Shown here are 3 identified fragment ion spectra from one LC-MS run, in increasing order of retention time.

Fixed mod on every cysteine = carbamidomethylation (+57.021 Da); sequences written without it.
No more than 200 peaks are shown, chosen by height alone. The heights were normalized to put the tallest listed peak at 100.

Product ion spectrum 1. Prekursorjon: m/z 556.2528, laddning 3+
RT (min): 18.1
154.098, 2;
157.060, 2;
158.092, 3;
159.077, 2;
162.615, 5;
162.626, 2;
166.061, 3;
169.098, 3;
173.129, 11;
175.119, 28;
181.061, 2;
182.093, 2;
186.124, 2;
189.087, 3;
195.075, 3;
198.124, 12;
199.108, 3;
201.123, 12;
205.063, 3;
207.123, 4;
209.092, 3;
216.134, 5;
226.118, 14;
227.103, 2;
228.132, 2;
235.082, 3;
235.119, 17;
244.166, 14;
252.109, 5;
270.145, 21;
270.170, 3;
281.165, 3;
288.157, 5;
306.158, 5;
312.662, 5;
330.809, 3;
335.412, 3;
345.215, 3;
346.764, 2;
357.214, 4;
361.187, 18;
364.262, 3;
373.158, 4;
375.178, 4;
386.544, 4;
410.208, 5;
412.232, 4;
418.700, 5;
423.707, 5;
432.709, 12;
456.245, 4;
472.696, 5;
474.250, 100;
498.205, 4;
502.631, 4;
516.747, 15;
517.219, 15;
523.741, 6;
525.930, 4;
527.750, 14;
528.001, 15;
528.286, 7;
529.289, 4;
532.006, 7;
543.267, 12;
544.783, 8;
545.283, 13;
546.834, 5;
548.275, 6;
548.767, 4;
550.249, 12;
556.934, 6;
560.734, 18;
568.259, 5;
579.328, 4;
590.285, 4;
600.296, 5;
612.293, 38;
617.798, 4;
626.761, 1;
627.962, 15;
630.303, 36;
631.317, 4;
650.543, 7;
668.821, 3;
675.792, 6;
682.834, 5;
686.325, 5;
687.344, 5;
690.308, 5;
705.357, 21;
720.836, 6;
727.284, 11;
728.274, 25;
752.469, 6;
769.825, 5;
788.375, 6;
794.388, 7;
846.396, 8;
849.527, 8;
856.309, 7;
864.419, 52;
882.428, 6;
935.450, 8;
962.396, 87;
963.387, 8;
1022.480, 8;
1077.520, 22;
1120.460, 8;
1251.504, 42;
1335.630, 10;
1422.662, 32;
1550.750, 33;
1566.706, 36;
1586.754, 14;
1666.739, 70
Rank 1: KSTVMSAPHSS[Phospho]PAMR
How sure: highly likely
Alternative assignments: n/a
Modified residues: phosphorylation on S11
Assigned peaks: 474.25 (y(4)) | 962.40 (y(8)) | 1666.74 (p) | 864.42 (y(8)-H3PO4) | 1251.50 (y(11)) | 630.30 (y(6)-H3PO4) | 175.12 (y(1)) | 728.27 (y(6)) | 705.36 (b(7)) | 270.15 (STV-H2O internal) | 560.73 (y(10)²⁺) | 235.12 (PH internal) | 517.22 (y(9)²⁺) | 550.25 (p-H2O³⁺) | 543.27 (y(5)-H3PO4) | 432.71 (y(8)-H3PO4²⁺) | 198.12 (b(2)-H2O) | 201.12 (TV internal) | 173.13 (TV-CO internal) | 1120.46 (y(10)) | 1022.48 (y(10)-H3PO4) | 935.45 (y(9)-H3PO4) | 675.79 (y(12)²⁺) | 720.84 (y(14)-H3PO4²⁺) | 472.70 (y(8)-H2O²⁺) | 769.83 (y(14)²⁺) | 687.34 (b(7)-H2O) | 216.13 (b(2)) | 288.16 (STV internal) | 306.16 (y(2)) | 207.12 (PH-CO internal) | 199.11 (b(2)-NH3) | 189.09 (ST internal) | 158.09 (y(1)-NH3) | 169.10 (AP internal) | 159.08 (SA internal)

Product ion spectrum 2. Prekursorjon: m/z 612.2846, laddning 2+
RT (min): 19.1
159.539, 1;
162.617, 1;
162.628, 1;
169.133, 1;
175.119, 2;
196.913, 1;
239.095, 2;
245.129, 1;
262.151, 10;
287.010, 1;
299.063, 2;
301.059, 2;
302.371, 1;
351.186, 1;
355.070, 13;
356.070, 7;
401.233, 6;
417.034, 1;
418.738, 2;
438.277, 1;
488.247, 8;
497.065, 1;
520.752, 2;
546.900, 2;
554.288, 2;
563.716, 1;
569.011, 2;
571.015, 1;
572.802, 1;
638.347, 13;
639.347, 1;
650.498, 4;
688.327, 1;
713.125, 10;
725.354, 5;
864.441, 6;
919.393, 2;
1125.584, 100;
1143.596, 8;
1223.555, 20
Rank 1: LMRPAS[Phospho]PESR
How sure: highly likely
Alternative assignments: n/a
Modified residues: phosphorylation on S6
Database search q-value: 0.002
Assigned peaks: 1223.56 (p) | 638.35 (b(6)-H3PO4) | 262.15 (y(2)) | 488.25 (y(4)) | 864.44 (b(8)-H3PO4) | 401.23 (b(3)) | 725.35 (y(7)-H3PO4) | 175.12 (y(1)) | 639.35 (b(6)-H3PO4+i) | 245.13 (b(2))

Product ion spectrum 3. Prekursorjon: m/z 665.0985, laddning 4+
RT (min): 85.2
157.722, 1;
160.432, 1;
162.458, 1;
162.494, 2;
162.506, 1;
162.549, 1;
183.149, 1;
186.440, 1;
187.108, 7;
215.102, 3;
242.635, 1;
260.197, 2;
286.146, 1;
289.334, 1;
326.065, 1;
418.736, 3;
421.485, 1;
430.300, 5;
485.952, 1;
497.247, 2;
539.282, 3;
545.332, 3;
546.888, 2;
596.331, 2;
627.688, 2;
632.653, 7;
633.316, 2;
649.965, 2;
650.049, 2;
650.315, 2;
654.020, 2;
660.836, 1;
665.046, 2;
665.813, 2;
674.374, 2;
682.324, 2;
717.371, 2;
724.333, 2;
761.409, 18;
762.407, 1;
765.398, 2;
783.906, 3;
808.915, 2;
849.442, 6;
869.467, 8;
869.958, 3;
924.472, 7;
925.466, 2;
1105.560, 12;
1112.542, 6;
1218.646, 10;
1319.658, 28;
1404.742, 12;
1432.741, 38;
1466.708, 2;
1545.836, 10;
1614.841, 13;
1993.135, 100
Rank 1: DVIGIAHHPHQNLISTYSEDGLLK
How sure: highly likely
Alternative assignments: n/a
Modified residues: none
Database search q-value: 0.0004
From protein: WD40 repeat-containing protein SMU1 (LOC113057660, A0A6P6L8L2)
Assigned peaks: 1432.74 (b(13)) | 1319.66 (b(12)) | 761.41 (y(7)) | 1614.84 (b(15)-H2O) | 1404.74 (a(13)) | 1545.84 (b(14)) | 187.11 (a(2)) | 924.47 (y(8)) | 1112.54 (y(10)) | 430.30 (y(4)) | 545.33 (y(5)) | 539.28 (b(10)²⁺) | 215.10 (b(2)) | 674.37 (y(6)) | 260.20 (y(2)) | 660.84 (p-NH3⁴⁺) | 762.41 (y(7)+i)

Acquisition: In terms of species, the sample is from Carassius carassius. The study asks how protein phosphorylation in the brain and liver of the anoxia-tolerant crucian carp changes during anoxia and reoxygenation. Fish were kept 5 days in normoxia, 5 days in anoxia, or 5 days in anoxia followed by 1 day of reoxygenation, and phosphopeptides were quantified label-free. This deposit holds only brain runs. Experimental condition: material: brain; extract: phosphopeptides (TiO2 enrichment). Digestion of the proteins employed trypsin. Acquisition instrument: Q Exactive.